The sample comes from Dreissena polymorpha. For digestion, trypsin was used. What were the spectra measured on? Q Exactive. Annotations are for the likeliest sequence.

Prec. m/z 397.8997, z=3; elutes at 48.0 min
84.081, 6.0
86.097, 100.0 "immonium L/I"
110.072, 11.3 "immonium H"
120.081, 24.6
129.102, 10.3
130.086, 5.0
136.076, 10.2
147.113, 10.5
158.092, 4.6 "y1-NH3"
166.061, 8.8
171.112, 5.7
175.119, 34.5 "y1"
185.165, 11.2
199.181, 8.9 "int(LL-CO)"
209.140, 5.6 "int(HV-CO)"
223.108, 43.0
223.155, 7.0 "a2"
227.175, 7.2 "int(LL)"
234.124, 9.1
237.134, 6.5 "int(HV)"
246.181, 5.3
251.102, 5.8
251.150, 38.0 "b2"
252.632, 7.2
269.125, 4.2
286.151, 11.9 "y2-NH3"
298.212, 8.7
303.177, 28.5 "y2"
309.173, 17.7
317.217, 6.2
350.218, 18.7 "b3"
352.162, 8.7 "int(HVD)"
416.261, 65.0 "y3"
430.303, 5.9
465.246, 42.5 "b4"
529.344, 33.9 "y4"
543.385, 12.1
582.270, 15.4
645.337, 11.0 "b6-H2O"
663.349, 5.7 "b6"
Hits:
1. LHVDPTLLQR	99%
Formula: C53H90N16O15
Calculated mass: 1190.6772 Da
Mass error: +0.1 ppm
Organism: Dreissena polymorpha
Stretches of unproven order: L1-H2, P5-T6